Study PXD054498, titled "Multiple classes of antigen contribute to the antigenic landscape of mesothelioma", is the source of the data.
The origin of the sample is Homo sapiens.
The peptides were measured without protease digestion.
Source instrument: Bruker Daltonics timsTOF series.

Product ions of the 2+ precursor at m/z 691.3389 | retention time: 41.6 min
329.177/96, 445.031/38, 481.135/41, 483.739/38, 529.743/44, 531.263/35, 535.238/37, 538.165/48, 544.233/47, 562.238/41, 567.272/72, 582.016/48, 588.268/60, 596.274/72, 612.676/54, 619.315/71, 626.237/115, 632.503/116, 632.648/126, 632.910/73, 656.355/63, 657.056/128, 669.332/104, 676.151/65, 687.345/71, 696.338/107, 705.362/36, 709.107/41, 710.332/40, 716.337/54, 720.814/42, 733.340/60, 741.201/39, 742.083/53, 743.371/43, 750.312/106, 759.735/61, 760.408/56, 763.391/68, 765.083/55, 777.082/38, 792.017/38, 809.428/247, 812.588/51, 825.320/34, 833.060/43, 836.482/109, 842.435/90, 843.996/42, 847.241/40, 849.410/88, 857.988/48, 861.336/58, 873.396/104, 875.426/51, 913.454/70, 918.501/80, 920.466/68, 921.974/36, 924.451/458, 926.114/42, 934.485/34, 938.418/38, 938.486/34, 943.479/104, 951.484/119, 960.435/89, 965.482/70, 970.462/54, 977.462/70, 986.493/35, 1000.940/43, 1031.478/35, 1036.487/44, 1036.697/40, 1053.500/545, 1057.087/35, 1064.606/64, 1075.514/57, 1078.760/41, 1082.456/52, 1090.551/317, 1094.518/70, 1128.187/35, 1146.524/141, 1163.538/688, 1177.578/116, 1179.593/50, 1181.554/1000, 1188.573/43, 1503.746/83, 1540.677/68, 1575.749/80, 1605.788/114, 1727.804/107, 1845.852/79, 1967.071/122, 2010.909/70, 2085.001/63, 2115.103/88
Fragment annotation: y5 (696.338), y6 (809.428), y7 (924.451), y8 (1053.500), y9 (1181.554), b3 (329.177), b7 (842.435), b8 (943.479), b9 (1090.551), b10 (1177.578), y9-H2O (1163.538)
Top candidate: TVQEDLRTFSW, almost certain
Modified residues: none; Molecular formula: C62H92N16O20; Calculated monoisotopic mass: 1380.6674 Da; Precursor mass error: -3.0 ppm; Intensity explained: 40%; Bonds covered: 9 of 10; Protein match: Ras GTPase-activating protein-binding protein 1 (G3BP1, Q13283)